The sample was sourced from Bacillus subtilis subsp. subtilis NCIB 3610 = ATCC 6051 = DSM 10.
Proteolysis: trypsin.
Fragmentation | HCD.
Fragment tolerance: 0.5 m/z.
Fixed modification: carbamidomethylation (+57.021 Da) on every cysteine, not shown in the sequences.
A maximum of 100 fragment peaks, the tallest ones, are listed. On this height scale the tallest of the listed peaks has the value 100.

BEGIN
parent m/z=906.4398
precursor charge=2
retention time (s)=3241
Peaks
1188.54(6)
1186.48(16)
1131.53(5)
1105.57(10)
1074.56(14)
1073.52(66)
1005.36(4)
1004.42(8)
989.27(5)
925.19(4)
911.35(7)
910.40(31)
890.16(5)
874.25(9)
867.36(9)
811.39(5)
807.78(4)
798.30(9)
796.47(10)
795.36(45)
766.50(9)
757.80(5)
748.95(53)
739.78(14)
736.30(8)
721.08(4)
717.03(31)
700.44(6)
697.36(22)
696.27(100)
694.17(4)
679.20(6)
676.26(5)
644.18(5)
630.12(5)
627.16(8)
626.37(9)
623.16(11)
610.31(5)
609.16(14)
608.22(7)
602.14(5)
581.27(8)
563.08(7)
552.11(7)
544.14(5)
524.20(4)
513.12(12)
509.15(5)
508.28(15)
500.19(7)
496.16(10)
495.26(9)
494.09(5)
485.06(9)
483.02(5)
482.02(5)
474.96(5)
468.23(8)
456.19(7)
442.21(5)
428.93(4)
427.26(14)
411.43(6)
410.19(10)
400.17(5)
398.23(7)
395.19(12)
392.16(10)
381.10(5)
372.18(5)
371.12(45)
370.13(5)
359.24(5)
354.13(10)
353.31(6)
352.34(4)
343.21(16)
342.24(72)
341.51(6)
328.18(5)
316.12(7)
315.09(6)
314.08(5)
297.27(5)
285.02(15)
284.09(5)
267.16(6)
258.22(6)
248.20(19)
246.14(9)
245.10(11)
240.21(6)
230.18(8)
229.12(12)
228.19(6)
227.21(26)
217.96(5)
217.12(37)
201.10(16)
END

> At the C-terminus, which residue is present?
K, lysine.

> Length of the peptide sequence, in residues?
15 residues in total.

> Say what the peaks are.
248.20: y2
508.28: y4
623.16: y5
736.30: y6
867.36: y7
1004.42: y8
1105.57: y9
748.95: y12 2+
217.12: b2
316.12: b3
395.19: y3 or b4-H2O
509.15: y4 iso1
1005.36: y8 iso1

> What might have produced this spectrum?
TDVPFM[Oxidation]THMLDLFTK
Reliability: 0.98
Lower-ranked matches: -

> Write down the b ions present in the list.
b2 and b3.